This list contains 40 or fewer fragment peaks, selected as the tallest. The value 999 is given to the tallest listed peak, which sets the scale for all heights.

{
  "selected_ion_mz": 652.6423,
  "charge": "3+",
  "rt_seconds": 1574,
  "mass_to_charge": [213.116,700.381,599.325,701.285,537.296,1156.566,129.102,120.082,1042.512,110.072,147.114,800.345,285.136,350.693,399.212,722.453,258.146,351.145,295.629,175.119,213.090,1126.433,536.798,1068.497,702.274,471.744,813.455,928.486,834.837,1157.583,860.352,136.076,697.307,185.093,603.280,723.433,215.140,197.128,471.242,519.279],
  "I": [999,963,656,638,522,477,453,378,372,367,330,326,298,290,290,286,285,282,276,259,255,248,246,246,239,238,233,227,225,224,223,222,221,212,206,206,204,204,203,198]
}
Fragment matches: {"y1": 175.119, "y3": 399.212, "y5": 599.325, "y6": 700.381, "y6++": 350.693, "y7": 813.455, "y8": 928.486, "y10": 1042.512, "y11": 1156.566, "b2": 285.136, "b5": 701.285, "b5++": 351.145, "b6": 800.345, "b10-NH3": 1126.433, "int(LT-H2O)": 197.128, "int(LT)": 215.140, "immonium H": 110.072, "immonium F": 120.082}
Peptide call: HFC[Carbamidomethyl]QQVNGGDLTSIHSR - 0.99
PTMs: carbamidomethylation on C3
Error: -0.9 ppm
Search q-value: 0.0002
Protein: C-type mannose receptor 2 isoform X1 (LOC100537272, A0AC58IBQ2)
Protein positions: 1992-2008
Neutral mass: 1954.905 Da
Residues the ladder does not order: H1-F2, C3-Q5, S13-I14, H15-S16

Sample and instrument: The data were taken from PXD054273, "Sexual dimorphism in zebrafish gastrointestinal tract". This one is from Danio rerio. Sample conditions: material: gastrointestinal tract. Protease used: trypsin. The instrument in this experiment was Q Exactive HF; ions were fragmented by HCD.